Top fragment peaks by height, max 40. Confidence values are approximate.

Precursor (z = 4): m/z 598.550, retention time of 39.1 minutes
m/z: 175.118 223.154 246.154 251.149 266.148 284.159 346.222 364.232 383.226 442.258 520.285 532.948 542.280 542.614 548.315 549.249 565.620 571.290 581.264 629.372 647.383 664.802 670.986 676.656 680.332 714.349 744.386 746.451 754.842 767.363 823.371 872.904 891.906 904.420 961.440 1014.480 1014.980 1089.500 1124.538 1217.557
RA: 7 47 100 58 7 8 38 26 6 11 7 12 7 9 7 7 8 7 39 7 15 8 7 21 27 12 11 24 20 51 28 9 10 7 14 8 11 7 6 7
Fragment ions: 175.118 y1, 246.154 y2, 581.264 y5, 680.332 y6, 767.363 y7, 904.420 y8, 961.440 y9, 1089.500 y10, 1217.557 y11, 754.842 y13++, 823.371 y14++, 549.249 y14+++, 872.904 y15++, 1014.480 y18++, 676.656 y18+++, 714.349 y19+++, 251.149 b2, 364.232 b3, 548.315 b5, 647.383 b6, 746.451 b7, 442.258 b8++, 744.386 b13++, 542.280 b14+++, 571.290 b15+++, 664.802 y12-NH3++, 346.222 b3-H2O, 629.372 b6-H2O, 223.154 a2, 266.148 int(PSV-H2O), 284.159 int(PSV), 383.226 int(PSVV), 520.285 int(PSVVH), 542.614 b14+++ isotope, 1014.980 y18++ isotope
Peptide call: HLLPSVVHYQQQGHSVGYDAR (0.99)
Molecular formula: C106H159N33O31; Bond coverage: 15 of 20; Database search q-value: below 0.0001; Residues whose order the peaks leave open: H1-L2, P4-S5, Y9-Q10, G17-D19

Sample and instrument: The protein sample was treated with trypsin for digestion. Setup: Orbitrap Fusion Lumos, HCD.